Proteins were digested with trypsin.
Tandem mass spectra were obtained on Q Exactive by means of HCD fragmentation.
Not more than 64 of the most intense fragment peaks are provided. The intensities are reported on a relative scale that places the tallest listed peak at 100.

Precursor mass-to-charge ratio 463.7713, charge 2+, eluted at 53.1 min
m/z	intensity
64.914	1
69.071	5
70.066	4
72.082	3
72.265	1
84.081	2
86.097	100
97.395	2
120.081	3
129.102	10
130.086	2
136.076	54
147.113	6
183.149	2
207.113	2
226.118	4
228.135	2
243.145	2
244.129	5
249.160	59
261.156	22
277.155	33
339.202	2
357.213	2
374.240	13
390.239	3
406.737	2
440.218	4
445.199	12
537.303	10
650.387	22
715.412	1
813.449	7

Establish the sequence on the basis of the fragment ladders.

For precursor m/z 463.7713 and charge 2+: neutral mass 925.528 Da.

Start at 19.018 (water plus a proton) and follow the y series from the C-terminus:
y1 147.113: +128.095 = K
y2 261.156: +114.043 = N
y3 374.240: +113.084 = L/I
y4 537.303: +163.063 = Y
y5 650.387: +113.084 = L/I
y6 813.449: +163.062 = Y
From the final y ion to the full peptide (MH+): 113.09 = L/I

Starting from a proton (1.007), the b series reads from the N-terminus:
b2 277.155: +276.148 = perhaps L/I + Y (order unknown)
b3 390.239: +113.084 = L/I

IYLYLNK, calculated mass 925.527 Da, is the peptide that was matched. The masses do not tell L from I, so that choice is not read from the ladders.

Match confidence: high
Peaks accounted for: 84.081 = Imm-K-NH3, 86.097 = Imm-L/I, 129.102 = y1-H2O, 130.086 = y1-NH3, 136.076 = Imm-Y, 147.113 = y1, 228.135 = internal LN, 243.145 = y2-H2O, 244.129 = y2-NH3, 249.160 = a2, 261.156 = y2, 277.155 = b2, 357.213 = y3-NH3, 374.240 = y3, 390.239 = b3, 440.218 = internal YLY, 537.303 = y4, 650.387 = y5, 813.449 = y6